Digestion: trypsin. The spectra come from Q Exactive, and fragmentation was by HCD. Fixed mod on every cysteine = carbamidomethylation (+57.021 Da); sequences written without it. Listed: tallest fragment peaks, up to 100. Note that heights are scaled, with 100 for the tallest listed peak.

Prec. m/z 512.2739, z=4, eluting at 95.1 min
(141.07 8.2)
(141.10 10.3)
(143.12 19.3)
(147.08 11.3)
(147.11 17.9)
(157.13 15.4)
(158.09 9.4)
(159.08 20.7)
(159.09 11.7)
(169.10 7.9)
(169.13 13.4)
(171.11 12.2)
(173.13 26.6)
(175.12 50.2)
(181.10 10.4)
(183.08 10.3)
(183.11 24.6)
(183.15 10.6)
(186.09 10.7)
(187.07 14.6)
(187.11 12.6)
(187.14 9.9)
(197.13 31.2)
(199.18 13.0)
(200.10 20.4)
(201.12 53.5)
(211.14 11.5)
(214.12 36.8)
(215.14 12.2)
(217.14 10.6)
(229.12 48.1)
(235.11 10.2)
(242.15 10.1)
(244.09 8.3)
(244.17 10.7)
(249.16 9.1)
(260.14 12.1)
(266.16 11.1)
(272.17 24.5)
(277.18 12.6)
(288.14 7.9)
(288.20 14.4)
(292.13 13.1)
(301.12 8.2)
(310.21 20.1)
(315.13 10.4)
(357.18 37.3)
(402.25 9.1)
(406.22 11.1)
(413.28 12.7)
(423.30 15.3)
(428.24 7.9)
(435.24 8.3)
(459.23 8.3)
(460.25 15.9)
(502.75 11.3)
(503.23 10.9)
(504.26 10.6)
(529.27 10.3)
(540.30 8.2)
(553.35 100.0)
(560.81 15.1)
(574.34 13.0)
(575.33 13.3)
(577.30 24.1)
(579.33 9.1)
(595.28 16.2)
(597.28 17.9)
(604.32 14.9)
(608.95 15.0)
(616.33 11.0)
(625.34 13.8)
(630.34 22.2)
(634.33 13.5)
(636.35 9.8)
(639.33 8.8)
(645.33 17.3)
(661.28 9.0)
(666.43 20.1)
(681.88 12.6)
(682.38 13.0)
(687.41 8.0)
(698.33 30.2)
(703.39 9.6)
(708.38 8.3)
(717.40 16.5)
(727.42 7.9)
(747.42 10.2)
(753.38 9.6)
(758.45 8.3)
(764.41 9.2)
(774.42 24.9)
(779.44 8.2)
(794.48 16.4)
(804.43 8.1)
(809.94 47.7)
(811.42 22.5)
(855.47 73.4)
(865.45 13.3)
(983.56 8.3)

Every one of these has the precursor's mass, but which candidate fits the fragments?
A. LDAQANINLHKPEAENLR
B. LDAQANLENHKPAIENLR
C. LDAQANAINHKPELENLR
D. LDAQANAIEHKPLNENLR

Choice D (LDAQANAIEHKPLNENLR). Looking at matched b and y ions, we get 8 for A, 8 for B, 10 for C and 15 for D.

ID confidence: near certain, 99%
Ion assignments: 855.47 [y7], 201.12 [a2], 175.12 [y1], 229.12 [b2], 809.94 [y14(2+)], 357.18 [int. LNE], 774.42 [y13(2+)], 645.33 [y5], 717.40 [y12(2+)], 595.28 [b6-18], 560.81 [y9(2+)], 288.20 [y2], 625.34 [y10(2+)], 865.45 [y15-17(2+)], 682.38 [y11(2+) M+1], 681.88 [y11(2+)], 616.33 [y10-18(2+)], 315.13 [int. DAQ], 158.09 [y1-17], 402.25 [y3], 983.56 [y8], 540.30 [y14(3+)], 428.24 [y7(2+)]